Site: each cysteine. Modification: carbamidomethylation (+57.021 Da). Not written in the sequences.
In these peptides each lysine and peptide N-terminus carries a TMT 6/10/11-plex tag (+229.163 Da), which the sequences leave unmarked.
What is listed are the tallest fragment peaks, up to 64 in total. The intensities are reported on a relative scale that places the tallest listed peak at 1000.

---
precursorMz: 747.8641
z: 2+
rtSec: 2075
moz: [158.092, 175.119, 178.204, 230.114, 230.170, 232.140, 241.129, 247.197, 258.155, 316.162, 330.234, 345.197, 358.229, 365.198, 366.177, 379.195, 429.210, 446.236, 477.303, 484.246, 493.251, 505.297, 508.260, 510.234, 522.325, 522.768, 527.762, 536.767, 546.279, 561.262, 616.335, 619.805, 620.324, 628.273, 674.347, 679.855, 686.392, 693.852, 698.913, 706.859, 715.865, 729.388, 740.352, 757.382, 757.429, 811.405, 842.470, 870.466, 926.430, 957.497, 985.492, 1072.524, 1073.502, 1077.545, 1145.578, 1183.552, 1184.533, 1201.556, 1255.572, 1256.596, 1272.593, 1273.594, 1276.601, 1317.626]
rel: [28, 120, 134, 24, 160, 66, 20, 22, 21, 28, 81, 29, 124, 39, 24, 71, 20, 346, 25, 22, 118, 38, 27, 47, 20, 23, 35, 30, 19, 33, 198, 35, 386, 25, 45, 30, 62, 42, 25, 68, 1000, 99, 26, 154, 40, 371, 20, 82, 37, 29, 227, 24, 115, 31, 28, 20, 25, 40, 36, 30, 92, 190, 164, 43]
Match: QFDHLDSTM(ox)R
How sure: 0.99
Theoretical neutral mass: 1493.7136 Da | Error: +0.1 ppm | Intensity explained: 69% | Cleavages seen: 8 of 9 | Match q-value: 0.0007 | From protein: Formimidoyltransferase-cyclodeaminase (Ftcd, Q91XD4) | Species: Mus musculus | Order taken from the database: T8-M9
Matched peaks:
* 158.092 = y1-NH3
* 175.119 = y1
* 230.170 = tag ion
* 258.155 = y2-CH4SO
* 330.234 = a1
* 358.229 = b1
* 366.177 = DHL internal
* 446.236 = y4-CH4SO
* 477.303 = a2
* 484.246 = b6-H2O++
* 493.251 = b6++
* 505.297 = b2
* 510.234 = y4
* 527.762 = b7-H2O++
* 536.767 = b7++
* 561.262 = y5-CH4SO
* 620.324 = b3
* 674.347 = y6-CH4SO
* 715.865 = precursor-CH4SO++
* 729.388 = a4
* 740.352 = b4-NH3
* 757.382 = b4
* 811.405 = y7-CH4SO
* 842.470 = a5
* 870.466 = b5
* 926.430 = y8-CH4SO
* 957.497 = a6
* 985.492 = b6
* 1072.524 = b7
* 1073.502 = y9-CH4SO

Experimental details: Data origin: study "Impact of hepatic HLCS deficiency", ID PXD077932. Sampled organism(s): Mus musculus. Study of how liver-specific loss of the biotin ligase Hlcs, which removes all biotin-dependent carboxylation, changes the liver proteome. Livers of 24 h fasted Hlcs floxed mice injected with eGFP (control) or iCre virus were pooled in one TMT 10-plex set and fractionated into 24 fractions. Liver lysed in 8 M urea/TEAB, digested with LysC and trypsin, TMT 10-plex labelled, basic pH reverse-phase fractionation into 24 fractions, each run 2 h on Easy nLC 1200 with Orbitrap Fusion Lumos, HCD MS2. Proteins were subjected to digestion with trypsin. Instrument: Orbitrap Fusion Lumos; fragmentation: HCD.